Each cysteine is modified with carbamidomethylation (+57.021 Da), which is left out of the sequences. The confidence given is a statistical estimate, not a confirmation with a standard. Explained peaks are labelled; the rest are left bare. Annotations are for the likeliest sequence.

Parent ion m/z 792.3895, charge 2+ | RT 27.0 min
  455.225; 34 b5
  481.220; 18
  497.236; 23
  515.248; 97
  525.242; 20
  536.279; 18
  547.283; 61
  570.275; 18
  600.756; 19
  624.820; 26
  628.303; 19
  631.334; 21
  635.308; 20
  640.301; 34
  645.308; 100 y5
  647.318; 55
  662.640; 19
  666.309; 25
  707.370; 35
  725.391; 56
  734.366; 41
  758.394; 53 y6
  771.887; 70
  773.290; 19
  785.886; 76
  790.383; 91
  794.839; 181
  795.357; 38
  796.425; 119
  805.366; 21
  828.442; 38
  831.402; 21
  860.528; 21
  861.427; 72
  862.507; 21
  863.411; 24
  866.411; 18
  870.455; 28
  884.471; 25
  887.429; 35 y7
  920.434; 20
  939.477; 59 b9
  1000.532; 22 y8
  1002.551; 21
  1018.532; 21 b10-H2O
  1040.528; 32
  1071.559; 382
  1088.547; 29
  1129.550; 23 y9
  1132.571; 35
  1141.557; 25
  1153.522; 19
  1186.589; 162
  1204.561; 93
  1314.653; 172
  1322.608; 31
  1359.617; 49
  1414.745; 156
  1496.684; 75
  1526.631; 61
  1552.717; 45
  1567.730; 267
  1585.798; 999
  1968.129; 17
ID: NPSGVELELPPM(ox)ER, strong, 90%
Calculated mass: 1582.7661 Da | Precursor mass error: -1.0 ppm | Explained intensity: 8% | Order not shown by the fragments: N1-V5, P10-R14

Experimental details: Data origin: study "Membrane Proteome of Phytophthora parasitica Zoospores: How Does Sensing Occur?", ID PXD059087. The origin of the sample is Phytophthora nicotianae. The sample: material: zoospore flagella membrane fraction; time: zoospore stage; medium: V8 liquid medium, then 2% water agar for 7 days, zoospores released in water; extract: membrane-enriched (Mem-PER), SDS-PAGE gel band in-gel tryptic digest. Enzymatic digestion was performed using trypsin. The spectra were recorded on timsTOF Pro.